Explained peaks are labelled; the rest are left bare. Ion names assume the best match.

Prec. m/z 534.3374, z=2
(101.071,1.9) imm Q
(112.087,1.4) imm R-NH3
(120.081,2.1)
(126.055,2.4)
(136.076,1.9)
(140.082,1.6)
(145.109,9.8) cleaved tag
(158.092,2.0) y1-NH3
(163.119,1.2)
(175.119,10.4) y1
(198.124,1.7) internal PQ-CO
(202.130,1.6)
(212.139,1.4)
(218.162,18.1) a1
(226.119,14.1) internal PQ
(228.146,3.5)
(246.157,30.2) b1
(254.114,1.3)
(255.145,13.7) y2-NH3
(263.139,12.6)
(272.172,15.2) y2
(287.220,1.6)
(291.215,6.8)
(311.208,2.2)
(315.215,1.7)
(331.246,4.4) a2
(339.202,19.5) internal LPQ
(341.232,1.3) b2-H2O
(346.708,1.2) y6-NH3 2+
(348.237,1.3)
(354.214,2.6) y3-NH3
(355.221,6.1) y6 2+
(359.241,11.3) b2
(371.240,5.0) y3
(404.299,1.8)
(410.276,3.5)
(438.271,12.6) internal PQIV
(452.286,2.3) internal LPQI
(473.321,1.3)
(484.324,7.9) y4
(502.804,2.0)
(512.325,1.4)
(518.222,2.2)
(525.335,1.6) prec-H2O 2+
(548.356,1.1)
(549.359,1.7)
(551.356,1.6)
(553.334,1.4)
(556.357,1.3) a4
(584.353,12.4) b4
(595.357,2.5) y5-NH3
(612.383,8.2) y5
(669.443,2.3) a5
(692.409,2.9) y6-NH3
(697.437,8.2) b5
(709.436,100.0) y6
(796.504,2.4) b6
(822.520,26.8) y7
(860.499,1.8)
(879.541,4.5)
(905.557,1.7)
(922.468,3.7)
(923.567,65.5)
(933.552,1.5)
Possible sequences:
1) [+144.1021]-TLPQIVPR (high, 99%)
Chemical formula: C46[13C]3H86N13[15N]O12; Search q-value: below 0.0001; Protein: Sperm microtubule inner protein 6 (SPMIP6, Q2MH31); Precursor neutral mass: 1066.660 Da

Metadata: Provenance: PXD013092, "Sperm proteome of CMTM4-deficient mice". The sample was obtained from Mus musculus. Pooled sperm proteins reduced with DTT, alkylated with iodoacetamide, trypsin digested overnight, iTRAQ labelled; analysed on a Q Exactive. Experimental condition: material: sperm; itraq mix: Cmtm4 knockout and wild type. Protease for the digest: trypsin. Recorded on Q Exactive.